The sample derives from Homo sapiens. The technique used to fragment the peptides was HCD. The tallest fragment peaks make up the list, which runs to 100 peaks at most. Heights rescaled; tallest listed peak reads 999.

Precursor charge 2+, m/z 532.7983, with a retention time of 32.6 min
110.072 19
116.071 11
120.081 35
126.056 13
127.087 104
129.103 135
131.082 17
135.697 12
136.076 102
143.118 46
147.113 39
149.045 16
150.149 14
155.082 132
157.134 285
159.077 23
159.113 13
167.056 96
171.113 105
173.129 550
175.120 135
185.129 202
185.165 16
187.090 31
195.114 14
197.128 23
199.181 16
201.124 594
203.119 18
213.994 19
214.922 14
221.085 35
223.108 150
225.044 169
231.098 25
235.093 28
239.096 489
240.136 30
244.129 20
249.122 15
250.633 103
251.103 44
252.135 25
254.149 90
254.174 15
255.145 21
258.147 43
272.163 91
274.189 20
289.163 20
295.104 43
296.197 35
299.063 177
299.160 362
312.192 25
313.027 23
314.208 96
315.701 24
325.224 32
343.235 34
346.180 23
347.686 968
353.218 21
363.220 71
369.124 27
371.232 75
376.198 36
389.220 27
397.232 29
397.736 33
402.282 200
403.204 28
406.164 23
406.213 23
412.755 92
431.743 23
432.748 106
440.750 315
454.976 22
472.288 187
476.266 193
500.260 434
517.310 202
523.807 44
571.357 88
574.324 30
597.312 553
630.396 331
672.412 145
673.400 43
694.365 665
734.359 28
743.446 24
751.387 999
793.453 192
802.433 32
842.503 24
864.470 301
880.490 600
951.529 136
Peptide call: SLLGPPPGGGGR
Certainty: 0.99
Also possible: nothing close
Chemical formula: C46H77N15O14
Calculated monoisotopic mass: 1063.5774 Da
Bond coverage: 8 of 11
Neutral mass: 1063.582 Da
Residues whose order the peaks leave open: S1-L2
Peak annotations:
127.087,int(GP-CO)
143.118,int(LG-CO)
155.082,int(GP)
171.113,int(LG)
173.129,a_2
175.120,y_1
195.114,int(PP)
201.124,b_2
250.633,y_6++
252.135,int(GPP)
289.163,y_3
296.197,b_3-H2O
299.160,y_7++
314.208,b_3
343.235,a_4
347.686,y_8++
353.218,b_4-H2O
371.232,b_4
376.198,y_9++
403.204,y_5
500.260,y_6
597.312,y_7
694.365,y_8
734.359,y_9-NH3
751.387,y_9
864.470,y_10